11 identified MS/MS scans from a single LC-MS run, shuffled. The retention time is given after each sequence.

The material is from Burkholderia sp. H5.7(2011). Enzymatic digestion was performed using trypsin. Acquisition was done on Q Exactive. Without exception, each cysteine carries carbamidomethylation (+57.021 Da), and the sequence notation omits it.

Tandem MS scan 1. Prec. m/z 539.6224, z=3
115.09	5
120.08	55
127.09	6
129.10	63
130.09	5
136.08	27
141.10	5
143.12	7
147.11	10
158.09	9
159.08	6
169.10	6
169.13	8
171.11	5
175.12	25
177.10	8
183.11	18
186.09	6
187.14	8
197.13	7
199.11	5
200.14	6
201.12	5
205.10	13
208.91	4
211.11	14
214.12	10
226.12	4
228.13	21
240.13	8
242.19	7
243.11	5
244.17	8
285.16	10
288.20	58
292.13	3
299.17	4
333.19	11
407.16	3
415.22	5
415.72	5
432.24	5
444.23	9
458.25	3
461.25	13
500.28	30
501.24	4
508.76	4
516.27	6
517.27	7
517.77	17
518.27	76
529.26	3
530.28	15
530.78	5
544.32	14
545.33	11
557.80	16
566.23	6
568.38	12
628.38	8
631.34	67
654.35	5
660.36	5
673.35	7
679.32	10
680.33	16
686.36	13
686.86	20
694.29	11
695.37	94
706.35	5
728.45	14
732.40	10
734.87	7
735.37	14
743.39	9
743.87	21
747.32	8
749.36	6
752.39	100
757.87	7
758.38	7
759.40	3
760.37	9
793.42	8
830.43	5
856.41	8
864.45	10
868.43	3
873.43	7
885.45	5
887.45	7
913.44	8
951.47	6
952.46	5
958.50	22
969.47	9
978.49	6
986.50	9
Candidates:
1. LNQFRPETIGQASR - confident, 99%
Assignments: y13²⁺ (752.39), y12²⁺ (695.37), y5 (518.27), y11²⁺ (631.34), imm. F (120.08), y1 (175.12), y9 (958.50), y13-NH3²⁺ (743.87), b2 (228.13), y12-NH3²⁺ (686.86), y10²⁺ (557.80), FRPE internal (530.28), b2-NH3 (211.11), y4 (461.25), y12-H2O²⁺ (686.36), y3 (333.19), y7 (732.40), b8-NH3 (969.47), b8 (986.50), y13-H2O²⁺ (743.39), y1-NH3 (158.09), IG-CO internal (143.12), GQ internal (186.09), AS internal (159.08), a2 (200.14), IG internal (171.11), QFR internal (432.24), NQ internal (243.11), b7 (885.45), IGQ internal (299.17), y5-NH3 (501.24), b7-NH3 (868.43)
Recorded at 29.2 min

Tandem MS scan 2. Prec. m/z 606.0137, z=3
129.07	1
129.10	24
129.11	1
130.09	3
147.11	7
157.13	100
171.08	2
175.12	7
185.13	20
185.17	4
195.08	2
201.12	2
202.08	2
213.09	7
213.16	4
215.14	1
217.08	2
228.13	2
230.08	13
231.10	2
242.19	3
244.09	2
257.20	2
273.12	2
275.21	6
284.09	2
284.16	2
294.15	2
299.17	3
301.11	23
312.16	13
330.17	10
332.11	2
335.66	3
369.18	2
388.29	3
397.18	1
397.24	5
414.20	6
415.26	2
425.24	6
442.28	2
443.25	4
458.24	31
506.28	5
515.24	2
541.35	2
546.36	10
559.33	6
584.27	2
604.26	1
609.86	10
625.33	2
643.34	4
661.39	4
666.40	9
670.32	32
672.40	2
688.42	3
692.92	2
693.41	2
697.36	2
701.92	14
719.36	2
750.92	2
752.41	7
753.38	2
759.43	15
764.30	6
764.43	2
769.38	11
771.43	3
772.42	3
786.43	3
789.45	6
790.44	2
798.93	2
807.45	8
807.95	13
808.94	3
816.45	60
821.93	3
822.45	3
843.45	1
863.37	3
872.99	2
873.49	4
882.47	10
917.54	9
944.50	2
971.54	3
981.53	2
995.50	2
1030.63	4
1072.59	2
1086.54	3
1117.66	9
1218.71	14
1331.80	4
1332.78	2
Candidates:
1. AINDALTSLKQDGTLKK - confident, 99%
Assignments: a2 (157.13), y15²⁺ (816.45), y1-H2O (129.10), NDA internal (301.11), b2 (185.13), y14²⁺ (759.43), y13²⁺ (701.92), y11 (1218.71), ND internal (230.08), y15-NH3²⁺ (807.95), y5 (546.36), y11²⁺ (609.86), y12²⁺ (666.40), y10 (1117.66), y8 (917.54), y15-H2O²⁺ (807.45), y1 (147.11), y2 (275.21), y7 (789.45), y10²⁺ (559.33), b4 (414.20), y9 (1030.63), y16²⁺ 13C (873.49), y12 (1331.80), y6 (661.39), y7-NH3 (772.42), y1-NH3 (130.09), LK internal (242.19), y7-H2O (771.43), y3 (388.29), b3 (299.17), SL internal (201.12), y14-NH3²⁺ (750.92), y16²⁺ (872.99), ND-CO internal (202.08), y13-NH3²⁺ (693.41), IN internal (228.13), QD internal (244.09), LTSL internal (415.26), y13-H2O²⁺ (692.92), y2-H2O (257.20), LT internal (215.14)
Likely interfering peptide: ETVIVPDPADR, 2+, precursor 606.32. Ions: y1 (175.12), b2 (231.10), b3 (330.17), b4 (443.25), y4 (458.24), y6 (670.32), y7 (769.38), y8 (882.47)
Recorded at 32.9 min

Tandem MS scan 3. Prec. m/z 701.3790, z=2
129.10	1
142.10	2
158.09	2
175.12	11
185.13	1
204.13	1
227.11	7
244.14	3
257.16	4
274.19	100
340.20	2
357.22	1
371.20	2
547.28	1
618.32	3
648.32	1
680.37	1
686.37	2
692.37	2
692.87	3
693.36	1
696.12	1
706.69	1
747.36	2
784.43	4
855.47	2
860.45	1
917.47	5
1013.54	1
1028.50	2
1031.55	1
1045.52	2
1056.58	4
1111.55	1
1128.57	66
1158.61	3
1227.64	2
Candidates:
1. SRIQGLEASADVR - confident, 99%
Assignments: y2 (274.19), b11 (1128.57), y1 (175.12), b2-NH3 (227.11), y9 (917.47), b7 (784.43), y2-NH3 (257.16), y6 (618.32), p-H2O²⁺ 13C (692.87), y11 (1158.61), b2 (244.14), y7 (747.36), y10 (1045.52), p-H2O²⁺ (692.37), b12 (1227.64), GLEA internal (371.20), y1-NH3 (158.09), b8 (855.47), b3-NH3 (340.20), y10-NH3 (1028.50), b10 (1013.54), b3 (357.22), y5 (547.28), b11-NH3 (1111.55), y8 (860.45)
Recorded at 27.9 min

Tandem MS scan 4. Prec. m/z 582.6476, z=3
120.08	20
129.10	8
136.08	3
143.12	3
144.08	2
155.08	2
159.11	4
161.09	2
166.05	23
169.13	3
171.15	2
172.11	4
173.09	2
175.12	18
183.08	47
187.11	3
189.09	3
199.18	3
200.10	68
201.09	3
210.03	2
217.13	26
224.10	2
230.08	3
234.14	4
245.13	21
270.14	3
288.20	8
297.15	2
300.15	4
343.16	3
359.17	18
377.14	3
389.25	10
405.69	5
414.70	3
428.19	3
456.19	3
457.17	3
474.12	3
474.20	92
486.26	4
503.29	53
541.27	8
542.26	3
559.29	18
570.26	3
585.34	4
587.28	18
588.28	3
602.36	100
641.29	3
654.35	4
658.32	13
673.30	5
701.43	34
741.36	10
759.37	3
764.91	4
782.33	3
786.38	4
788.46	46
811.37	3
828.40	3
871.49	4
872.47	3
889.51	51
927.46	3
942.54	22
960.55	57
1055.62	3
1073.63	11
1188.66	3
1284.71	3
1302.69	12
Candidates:
1. AQPFNDIASTVVNTLR - probable, 95%
Assignments: y5 (602.36), PFND internal (474.20), b2 (200.10), y9 (960.55), y4 (503.29), y8 (889.51), b2-NH3 (183.08), y6 (701.43), PF-CO internal (217.13), y9-H2O (942.54), PF internal (245.13), imm. F (120.08), PFN internal (359.17), y1 (175.12), PFNDI internal (587.28), PFNDIA internal (658.32), y12 (1302.69), y10 (1073.63), y3 (389.25), y2 (288.20), b6 (673.30), y14-H2O²⁺ (764.91), y4-NH3 (486.26), DIA internal (300.15), a2 (172.11), y5-NH3 (585.34), b7 (786.38), ST internal (189.09), y12-H2O (1284.71), FND internal (377.14), y10-H2O (1055.62), NDI internal (343.16), y11 (1188.66), ND internal (230.08), b3 (297.15), ST-CO internal (161.09)
Recorded at 50.6 min

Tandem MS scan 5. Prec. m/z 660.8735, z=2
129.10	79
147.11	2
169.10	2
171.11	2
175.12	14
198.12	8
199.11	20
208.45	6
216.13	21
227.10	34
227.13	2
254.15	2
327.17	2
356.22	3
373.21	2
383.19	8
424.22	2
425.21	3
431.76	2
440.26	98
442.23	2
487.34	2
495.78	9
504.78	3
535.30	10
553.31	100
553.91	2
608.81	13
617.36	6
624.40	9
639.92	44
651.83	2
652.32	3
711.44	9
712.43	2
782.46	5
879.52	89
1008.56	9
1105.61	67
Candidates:
1. SKPEPASHALKR - confident, 99%
Assignments: y10²⁺ (553.31), y8²⁺ (440.26), y8 (879.52), y10 (1105.61), PE internal (227.10), b2 (216.13), b2-NH3 (199.11), y1 (175.12), y5 (624.40), y9 (1008.56), y9-H2O²⁺ (495.78), b2-H2O (198.12), y11²⁺ (617.36), y7 (782.46), y9²⁺ (504.78), y6²⁺ (356.22), b4-NH3 (425.21), y4 (487.34), PA internal (169.10), b4 (442.23), b4-H2O (424.22)
Recorded at 17.7 min

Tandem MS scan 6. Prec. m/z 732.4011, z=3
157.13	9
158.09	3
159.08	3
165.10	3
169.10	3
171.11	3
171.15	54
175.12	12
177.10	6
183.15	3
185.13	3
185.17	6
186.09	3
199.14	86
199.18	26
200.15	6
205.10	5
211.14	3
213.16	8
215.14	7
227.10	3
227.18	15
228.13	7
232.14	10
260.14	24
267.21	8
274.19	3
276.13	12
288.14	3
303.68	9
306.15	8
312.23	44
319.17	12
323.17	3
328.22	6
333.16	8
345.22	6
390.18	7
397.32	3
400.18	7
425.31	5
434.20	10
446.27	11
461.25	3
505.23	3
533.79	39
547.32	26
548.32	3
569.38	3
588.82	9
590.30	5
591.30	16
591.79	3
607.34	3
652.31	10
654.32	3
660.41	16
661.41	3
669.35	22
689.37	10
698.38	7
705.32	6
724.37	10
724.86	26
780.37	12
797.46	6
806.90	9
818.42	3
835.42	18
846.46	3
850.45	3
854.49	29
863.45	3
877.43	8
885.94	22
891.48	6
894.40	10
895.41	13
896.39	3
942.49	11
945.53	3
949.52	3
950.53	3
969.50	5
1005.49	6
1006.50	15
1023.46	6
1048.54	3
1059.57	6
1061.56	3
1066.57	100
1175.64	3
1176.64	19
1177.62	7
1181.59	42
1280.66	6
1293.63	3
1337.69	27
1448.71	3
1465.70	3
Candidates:
1. VVIITGFQGVDPDGHITTLGR - confident, 99%
Assignments: y10 (1066.57), b2 (199.14), a2 (171.15), b3 (312.23), y11 (1181.59), y10²⁺ (533.79), y8 (854.49), y13 (1337.69), II-CO internal (199.18), y5 (547.32), y14-NH3²⁺ (724.86), y13²⁺ (669.35), y17²⁺ (885.94), y16²⁺ (835.42), y11²⁺ (591.30), y6 (660.41), II internal (227.18), y1 (175.12), FQ internal (276.13), y4 (446.27), y18²⁺ (942.49), TGFQ internal (434.20), y14-H2O²⁺ (724.37), y2 (232.14), y15²⁺ (806.90), GFQ internal (333.16), VI internal (213.16), TGF internal (306.15), y17-NH3²⁺ (877.43), GFQG internal (390.18), IT internal (215.14), QGVD internal (400.18), b2 13C (200.15), y3 (345.22), GF-CO internal (177.10), y7 (797.46), y12 (1280.66), IIT internal (328.22), VI-CO internal (185.17), GF internal (205.10), y9 (969.50), b4 (425.31), QG internal (186.09), y14-NH3 (1448.71), a4 (397.32), LG internal (171.11), y1-NH3 (158.09), TGF-H2O internal (288.14), TG internal (159.08)
Recorded at 45.5 min

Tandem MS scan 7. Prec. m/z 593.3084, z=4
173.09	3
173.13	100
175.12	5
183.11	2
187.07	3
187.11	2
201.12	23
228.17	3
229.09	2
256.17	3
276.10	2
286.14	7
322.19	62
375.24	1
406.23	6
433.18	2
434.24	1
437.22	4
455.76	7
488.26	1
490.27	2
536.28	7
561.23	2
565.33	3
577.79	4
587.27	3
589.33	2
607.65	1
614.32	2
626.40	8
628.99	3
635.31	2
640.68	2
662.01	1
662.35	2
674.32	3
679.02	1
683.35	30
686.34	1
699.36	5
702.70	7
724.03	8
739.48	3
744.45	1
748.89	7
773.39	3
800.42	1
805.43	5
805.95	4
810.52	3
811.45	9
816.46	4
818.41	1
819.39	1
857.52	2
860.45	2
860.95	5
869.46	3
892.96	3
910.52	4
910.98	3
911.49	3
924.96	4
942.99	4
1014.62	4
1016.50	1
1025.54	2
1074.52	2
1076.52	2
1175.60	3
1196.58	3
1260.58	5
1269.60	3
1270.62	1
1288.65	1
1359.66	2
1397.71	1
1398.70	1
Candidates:
1. TVADVM[Oxidation]QLVKDEDVKFVDFR - confident, 99%
Assignments: a2 (173.13), y2 (322.19), y5 (683.35), b2 (201.12), y6 (811.45), y18³⁺ (724.03), y12²⁺ (748.89), VAD internal (286.14), y7²⁺ (455.76), y4 (536.28), y6²⁺ (406.23), y14-NH3²⁺ (860.95), y11²⁺ (699.36), y1 (175.12), y13²⁺ (805.43), y7 (910.52), y3 (437.22), y15²⁺ (942.99), y9²⁺ (577.79), y14²⁺ (869.46), y15-CH4SO²⁺ (910.98), AD internal (187.07), y15³⁺ (628.99), y10 (1269.60), VK internal (228.17), M[Oxidation]Q internal (276.10), y10²⁺ (635.31), DVKF internal (490.27), b2-H2O (183.11), y16³⁺ 13C (662.35), y8 (1025.54), ADVM[Oxidation] internal (433.18), y16³⁺ (662.01), y11 13C (1398.70), b18-NH3²⁺ (1016.50), y11 (1397.71), VKF internal (375.24)
Likely interfering peptide: TAGFALPLLQR, 2+, precursor 593.85. Ions: b2 (173.09), y5 (626.40), y6 (739.48), y7 (810.52), y9 (1014.62)
Recorded at 46.6 min

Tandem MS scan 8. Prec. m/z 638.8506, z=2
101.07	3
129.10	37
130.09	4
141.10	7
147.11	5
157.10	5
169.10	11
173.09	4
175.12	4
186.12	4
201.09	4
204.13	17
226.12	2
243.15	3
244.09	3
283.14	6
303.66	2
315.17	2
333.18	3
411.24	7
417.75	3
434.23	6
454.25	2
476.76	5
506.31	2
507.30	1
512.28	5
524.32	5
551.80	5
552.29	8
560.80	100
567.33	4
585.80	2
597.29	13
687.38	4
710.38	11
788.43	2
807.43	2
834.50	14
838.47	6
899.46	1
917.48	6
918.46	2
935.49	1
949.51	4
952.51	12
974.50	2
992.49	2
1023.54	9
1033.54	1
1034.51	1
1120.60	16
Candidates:
1. GVPANKIYTEGK - confident, 99%
Assignments: y10²⁺ (560.80), a2 (129.10), y2 (204.13), y10 (1120.60), y5 (597.29), y8 (952.51), y6 (710.38), PA internal (169.10), y9 (1023.54), y10-NH3²⁺ (552.29), PANK internal (411.24), PA-CO internal (141.10), PAN internal (283.14), y7 (838.47), y4 (434.23), b2 (157.10), y1 (147.11), y8²⁺ (476.76), PANKI internal (524.32), y10-H2O²⁺ (551.80), y9²⁺ (512.28), PANKIY internal (687.38), y2-H2O (186.12), y1-NH3 (130.09), y3 (333.18), NK internal (243.15), y3-H2O (315.17), y8-NH3 (935.49)
Recorded at 23.4 min

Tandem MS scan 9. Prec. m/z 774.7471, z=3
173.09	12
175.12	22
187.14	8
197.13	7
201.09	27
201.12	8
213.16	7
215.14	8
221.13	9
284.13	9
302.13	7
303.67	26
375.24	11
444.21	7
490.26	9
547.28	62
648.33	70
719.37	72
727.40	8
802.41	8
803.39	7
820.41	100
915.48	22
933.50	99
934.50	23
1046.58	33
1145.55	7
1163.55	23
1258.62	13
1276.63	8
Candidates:
1. AETFTGLTGLGDLILTATGDLSR - confident, 99%
Assignments: y8 (820.41), y9 (933.50), y7 (719.37), y6 (648.33), y5 (547.28), y10 (1046.58), b2 (201.09), b12 (1163.55), y1 (175.12), y9-H2O (915.48), b13-H2O (1258.62), a2 (173.09), y3 (375.24), b3-H2O (284.13), y4 (490.26), LT internal (215.14), LT-CO internal (187.14), y8-H2O (802.41), b13 (1276.63), LS internal (201.12), b12-H2O (1145.55), b8-H2O (803.39), LT-H2O internal (197.13), b3 (302.13)
Recorded at 60.4 min

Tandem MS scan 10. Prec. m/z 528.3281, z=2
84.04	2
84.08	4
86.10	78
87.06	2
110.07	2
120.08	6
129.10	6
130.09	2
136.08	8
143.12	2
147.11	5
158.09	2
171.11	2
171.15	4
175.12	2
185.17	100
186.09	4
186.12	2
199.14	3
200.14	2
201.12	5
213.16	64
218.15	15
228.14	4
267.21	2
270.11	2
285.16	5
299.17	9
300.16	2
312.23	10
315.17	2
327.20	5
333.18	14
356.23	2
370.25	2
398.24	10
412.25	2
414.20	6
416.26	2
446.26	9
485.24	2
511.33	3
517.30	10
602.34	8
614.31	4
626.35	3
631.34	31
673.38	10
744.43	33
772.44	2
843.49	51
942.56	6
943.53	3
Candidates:
1. LVVLNALDAK - confident, 99%
Assignments: a2 (185.17), imm. L/I (86.10), b2 (213.16), y8 (843.49), y7 (744.43), y6 (631.34), y2 (218.15), y3 (333.18), VLNA internal (398.24), y5 (517.30), b3 (312.23), LNA internal (299.17), y4 (446.26), y1-H2O (129.10), NALD internal (414.20), y9 (942.56), y2-NH3 (201.12), VLN internal (327.20), y1 (147.11), imm. K-NH3 (84.08), LN internal (228.14), NA internal (186.09), VV-CO internal (171.15), y6-NH3 (614.31), VV internal (199.14), ALD internal (300.16), LNAL internal (412.25), imm. N (87.06), y1-NH3 (130.09), NA-CO internal (158.09), y3-H2O (315.17), y2-H2O (200.14)
Recorded at 38.5 min

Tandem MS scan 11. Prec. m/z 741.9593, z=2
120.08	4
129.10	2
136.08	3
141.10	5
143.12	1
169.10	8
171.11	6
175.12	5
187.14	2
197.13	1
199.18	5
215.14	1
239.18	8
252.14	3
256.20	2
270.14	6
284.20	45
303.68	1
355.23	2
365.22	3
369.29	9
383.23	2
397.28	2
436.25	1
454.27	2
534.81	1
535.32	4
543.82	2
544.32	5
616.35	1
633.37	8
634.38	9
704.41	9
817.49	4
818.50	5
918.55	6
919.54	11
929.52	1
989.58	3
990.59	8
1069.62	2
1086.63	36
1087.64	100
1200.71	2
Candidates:
1. LGLIPATIAPYVVR - confident, 99%
Assignments: b3 (284.20), y10 (1086.63), a4 (369.29), y6 (704.41), y5 (633.37), y8 (918.55), PAT internal (270.14), b2 (171.11), y1 (175.12), y7 (817.49), y9 (989.58), PAT-H2O internal (252.14), imm. Y (136.08), PATIA internal (454.27), a3 (256.20), y10²⁺ (543.82), IPAT internal (383.23), b4 (397.28), a2 (143.12), y5-NH3 (616.35), y10-H2O²⁺ (534.81)
Recorded at 51.0 min